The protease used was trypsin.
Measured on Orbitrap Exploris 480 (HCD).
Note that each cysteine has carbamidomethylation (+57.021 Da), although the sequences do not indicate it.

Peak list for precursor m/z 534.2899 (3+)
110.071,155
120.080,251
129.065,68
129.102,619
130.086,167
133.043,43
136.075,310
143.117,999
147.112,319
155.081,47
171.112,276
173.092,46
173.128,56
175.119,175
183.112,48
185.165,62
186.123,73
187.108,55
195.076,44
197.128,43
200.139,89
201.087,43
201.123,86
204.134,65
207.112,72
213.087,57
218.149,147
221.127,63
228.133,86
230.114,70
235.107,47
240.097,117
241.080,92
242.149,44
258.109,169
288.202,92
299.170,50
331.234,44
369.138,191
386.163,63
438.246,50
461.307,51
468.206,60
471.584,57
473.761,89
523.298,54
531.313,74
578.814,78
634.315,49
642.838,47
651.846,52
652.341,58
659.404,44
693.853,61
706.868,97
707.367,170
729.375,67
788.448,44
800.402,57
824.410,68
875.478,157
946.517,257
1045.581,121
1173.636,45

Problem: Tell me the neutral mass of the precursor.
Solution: 1599.848 Da = 3 × (m/z − 1.00728).

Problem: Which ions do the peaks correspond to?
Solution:
| m/z | ion |
|---|---|
| 147.112 | y1 +K |
| 218.149 | y2 +A |
| 331.234 | y3 +L |
| 531.313 | y5 +AE |
| 659.404 | y6 +K |
| 788.448 | y7 +E |
| 875.478 | y8 +S |
| 438.246 | y8++ |
| 946.517 | y9 +A |
| 473.761 | y9++ |
| 1045.581 | y10 +V |
| 523.298 | y10++ |
| 1173.636 | y11 +Q |
| 651.846 | y12++ +E |
| 171.112 | b2 +AV |
| 299.170 | b3 +Q |
| 129.102 | y1-H2O |
| 130.086 | y1-NH3 |
| 200.139 | y2-H2O |
| 201.123 | y2-NH3 |
| 578.814 | y11-NH3++ |
| 642.838 | y12-H2O++ |
| 706.868 | y13-H2O++ |
| 707.367 | y13-NH3++ |
| 143.117 | a2 |
| 173.092 | internal AE-CO |
| 201.087 | internal AE |
| 228.133 | internal VQ |
| 230.114 | internal QE-CO |
| 240.097 | internal QE-H2O |
| 258.109 | internal QE |
| 386.163 | internal QEQ |

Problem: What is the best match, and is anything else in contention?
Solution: AVQEQVASEKAELAK
Match confidence: firm
Other contenders: n/a

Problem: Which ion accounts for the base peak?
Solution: m/z 143.117 represents a2, namely the first 2 residues (AV), charge 1+, minus CO.

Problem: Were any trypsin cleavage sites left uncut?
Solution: missed=1; after K10.